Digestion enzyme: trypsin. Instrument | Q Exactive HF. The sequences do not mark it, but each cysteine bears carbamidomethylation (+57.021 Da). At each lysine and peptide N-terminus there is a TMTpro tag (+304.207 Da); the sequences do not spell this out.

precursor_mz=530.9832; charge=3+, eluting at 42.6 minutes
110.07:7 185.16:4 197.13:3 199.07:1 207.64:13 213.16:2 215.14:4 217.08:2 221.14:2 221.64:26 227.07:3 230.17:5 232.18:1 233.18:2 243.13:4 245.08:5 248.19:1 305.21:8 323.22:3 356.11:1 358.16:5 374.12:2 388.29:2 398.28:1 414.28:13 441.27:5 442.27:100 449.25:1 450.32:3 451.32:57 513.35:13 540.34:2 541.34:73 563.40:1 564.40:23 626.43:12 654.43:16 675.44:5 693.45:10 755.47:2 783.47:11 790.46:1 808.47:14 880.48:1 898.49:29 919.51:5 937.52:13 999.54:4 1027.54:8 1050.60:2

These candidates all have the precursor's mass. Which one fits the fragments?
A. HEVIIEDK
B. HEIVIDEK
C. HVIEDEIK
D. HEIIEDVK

Best fit: C
Matching the b and y ions to the spectrum gives 5 for A, 5 for B, 13 for C and 3 for D.

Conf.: confident, 99%
Peak labels: 110.07 = H immonium, 185.16 = int(VI-CO), 213.16 = int(VI), 215.14 = int(IE-CO), 217.08 = int(ED-CO), 221.64 = b1(2+), 227.07 = int(ED-H2O), 243.13 = int(IE), 245.08 = int(ED), 305.21 = cleaved tag, 356.11 = int(EDE-H2O), 358.16 = int(IED), 374.12 = int(EDE), 414.28 = a1, 442.27 = b1, 451.32 = y1, 513.35 = a2, 541.34 = b2, 564.40 = y2, 626.43 = a3, 654.43 = b3, 675.44 = y3-H2O, 693.45 = y3, 755.47 = a4, 783.47 = b4, 790.46 = y4-H2O, 808.47 = y4, 880.48 = b5-H2O, 898.49 = b5, 919.51 = y5-H2O, 937.52 = y5, 999.54 = a6, 1027.54 = b6, 1050.60 = y6